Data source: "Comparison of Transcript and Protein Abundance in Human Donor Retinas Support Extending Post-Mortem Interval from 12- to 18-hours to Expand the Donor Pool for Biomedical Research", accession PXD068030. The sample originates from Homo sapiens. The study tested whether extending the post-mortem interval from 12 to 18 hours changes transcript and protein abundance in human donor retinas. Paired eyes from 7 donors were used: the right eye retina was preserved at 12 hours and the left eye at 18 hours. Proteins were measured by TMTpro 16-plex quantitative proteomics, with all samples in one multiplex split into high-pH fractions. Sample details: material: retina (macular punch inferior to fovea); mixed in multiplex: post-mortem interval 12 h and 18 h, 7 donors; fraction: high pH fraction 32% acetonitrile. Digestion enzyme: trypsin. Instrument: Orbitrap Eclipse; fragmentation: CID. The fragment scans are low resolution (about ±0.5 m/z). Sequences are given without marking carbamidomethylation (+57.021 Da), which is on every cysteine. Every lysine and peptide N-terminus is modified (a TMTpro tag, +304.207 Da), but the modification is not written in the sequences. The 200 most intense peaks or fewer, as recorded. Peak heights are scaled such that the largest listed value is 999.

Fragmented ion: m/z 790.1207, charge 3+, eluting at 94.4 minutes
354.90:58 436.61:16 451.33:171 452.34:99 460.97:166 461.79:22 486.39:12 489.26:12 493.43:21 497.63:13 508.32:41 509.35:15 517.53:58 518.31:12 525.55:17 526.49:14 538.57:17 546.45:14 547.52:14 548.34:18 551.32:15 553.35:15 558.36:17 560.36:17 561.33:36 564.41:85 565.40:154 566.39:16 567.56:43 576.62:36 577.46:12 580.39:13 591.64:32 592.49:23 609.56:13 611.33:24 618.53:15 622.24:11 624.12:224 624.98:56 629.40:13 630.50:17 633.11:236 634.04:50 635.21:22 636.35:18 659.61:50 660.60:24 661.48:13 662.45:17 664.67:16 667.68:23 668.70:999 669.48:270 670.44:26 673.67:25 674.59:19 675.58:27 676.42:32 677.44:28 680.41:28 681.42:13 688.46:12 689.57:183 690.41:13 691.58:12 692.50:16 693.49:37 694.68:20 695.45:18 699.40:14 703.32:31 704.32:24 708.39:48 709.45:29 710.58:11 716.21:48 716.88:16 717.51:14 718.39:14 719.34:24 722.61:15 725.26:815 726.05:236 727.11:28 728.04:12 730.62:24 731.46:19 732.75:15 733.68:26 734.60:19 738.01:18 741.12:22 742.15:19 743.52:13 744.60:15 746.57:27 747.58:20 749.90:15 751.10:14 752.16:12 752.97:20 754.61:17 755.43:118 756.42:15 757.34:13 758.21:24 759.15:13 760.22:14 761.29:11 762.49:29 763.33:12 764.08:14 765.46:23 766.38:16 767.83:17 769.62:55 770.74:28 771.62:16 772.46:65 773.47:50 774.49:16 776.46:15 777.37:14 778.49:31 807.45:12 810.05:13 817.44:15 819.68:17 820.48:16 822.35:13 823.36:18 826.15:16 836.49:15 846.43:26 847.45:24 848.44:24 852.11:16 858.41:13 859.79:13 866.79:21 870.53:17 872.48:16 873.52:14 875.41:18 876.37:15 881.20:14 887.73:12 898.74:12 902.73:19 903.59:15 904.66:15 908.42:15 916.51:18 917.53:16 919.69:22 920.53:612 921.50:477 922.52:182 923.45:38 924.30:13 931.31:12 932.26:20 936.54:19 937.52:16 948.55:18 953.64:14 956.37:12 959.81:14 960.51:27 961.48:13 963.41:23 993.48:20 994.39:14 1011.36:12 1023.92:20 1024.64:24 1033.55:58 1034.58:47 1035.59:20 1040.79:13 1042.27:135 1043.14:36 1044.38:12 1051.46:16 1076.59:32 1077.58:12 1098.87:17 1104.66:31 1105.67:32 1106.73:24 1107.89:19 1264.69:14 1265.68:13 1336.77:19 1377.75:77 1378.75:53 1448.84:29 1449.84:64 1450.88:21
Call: IVISEFGTLALPDPCK - confident
Mods: only the fixed ones
Molecular formula: C96[13C]14H180N20[15N]4O30S
Theoretical neutral mass: 2367.3369 Da
Precursor mass error: +1.4 ppm
Bonds covered: 7 of 15
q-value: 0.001
Order taken from the database: I1-E5, F6-L9, P12-D13
Peak identities:
- 668.70: b10(2+)
- 725.26: b11(2+)
- 920.53: y5
- 633.11: b9(2+)
- 624.12: b9-H2O(2+)
- 689.57: a4
- 451.33: y1
- 460.97: y5(2+)
- 1033.55: y6
- 708.39: y3
- 1034.58: y6 isotope
- 1104.66: y7
- 1448.84: b11
- 846.43: b5
- 611.33: y2